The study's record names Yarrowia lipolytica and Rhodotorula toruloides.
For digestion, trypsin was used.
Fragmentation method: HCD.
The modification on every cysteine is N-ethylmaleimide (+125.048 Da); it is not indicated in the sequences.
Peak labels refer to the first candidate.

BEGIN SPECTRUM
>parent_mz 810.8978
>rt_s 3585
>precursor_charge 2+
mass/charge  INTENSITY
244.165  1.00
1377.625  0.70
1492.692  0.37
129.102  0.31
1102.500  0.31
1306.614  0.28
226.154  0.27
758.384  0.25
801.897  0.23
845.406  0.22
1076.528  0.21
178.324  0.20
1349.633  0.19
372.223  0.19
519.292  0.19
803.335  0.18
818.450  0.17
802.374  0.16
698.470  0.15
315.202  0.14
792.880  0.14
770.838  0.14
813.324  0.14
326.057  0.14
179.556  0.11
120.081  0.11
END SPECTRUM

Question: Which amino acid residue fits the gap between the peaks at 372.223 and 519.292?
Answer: A gap of 147.069 fits phenylalanine (F), residue mass 147.068.

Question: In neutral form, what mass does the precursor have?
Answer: Take the m/z, subtract 1.00728, multiply what remains by 2, and you get 1619.781 Da.

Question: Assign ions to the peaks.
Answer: immonium F = 120.081; y1-H2O = 129.102; y2-H2O = 226.154; y2 = 244.165; y3 = 315.202; y4 = 372.223; y5 = 519.292; parent-H2O^2 = 801.897; parent-NH3^2 = 802.374; b7 = 803.335; y7 = 818.450; y9 = 1076.528; b9 = 1102.500; a12 = 1349.633; b12 = 1377.625; y13 = 1492.692

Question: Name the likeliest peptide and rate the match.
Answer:
  KGETEEEWLFGAPK (near certain)

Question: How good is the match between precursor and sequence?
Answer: The error is -1.3 ppm, given a calculated m/z of 810.8988.

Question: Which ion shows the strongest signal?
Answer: The m/z 244.165 peak is y2, meaning the last 2 residues (PK), charge 1+.